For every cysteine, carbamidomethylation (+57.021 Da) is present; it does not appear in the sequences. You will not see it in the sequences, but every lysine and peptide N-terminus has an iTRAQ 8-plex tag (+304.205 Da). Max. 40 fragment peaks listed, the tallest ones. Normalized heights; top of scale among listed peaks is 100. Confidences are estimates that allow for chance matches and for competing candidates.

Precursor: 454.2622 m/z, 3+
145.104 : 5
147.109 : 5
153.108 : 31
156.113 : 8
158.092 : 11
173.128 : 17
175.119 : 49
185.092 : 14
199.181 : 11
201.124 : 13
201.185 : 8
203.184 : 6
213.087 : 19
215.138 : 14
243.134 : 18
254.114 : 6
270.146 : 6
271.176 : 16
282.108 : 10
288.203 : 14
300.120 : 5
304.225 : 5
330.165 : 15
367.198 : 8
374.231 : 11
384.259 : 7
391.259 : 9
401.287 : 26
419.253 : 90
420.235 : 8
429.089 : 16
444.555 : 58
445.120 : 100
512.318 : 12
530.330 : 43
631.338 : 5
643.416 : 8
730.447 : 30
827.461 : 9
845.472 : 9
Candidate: NPDSLELIR
P(correct): 99%
Could also be: none
Mods: only the fixed ones | Formula: C52[13C]7H101N16[15N]O19 | Cleavages seen: 8 of 8 | Protein: Argininosuccinate lyase (Asl, P20673) | Observed mass: 1359.765 Da | Residues the ladder does not order: none
Annotation: y1-NH3 = 158.092, int(SL-CO) = 173.128, y1 = 175.119, int(PD-CO) = 185.092, int(SL) = 201.124, int(PD) = 213.087, int(LE-CO) = 215.138, int(LE) = 243.134, y2-NH3 = 271.176, int(PDS-H2O) = 282.108, y2 = 288.203, int(PDS) = 300.120, int(SLE) = 330.165, y3-NH3 = 384.259, a1 = 391.259, y3 = 401.287, b1 = 419.253, y4-H2O = 512.318, y4 = 530.330, b3 = 631.338, y5 = 643.416, y6 = 730.447, y7-H2O = 827.461, y7 = 845.472

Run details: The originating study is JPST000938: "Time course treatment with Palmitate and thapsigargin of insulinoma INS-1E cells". In terms of species, the sample is from Rattus rattus. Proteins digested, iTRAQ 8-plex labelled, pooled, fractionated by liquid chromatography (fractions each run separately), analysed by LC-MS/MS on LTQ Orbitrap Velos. The sample: material: INS-1E insulinoma cells; strain: INS-1E. The protein sample was treated with trypsin for digestion. Fragmentation by HCD; spectra measured on LTQ Orbitrap Velos.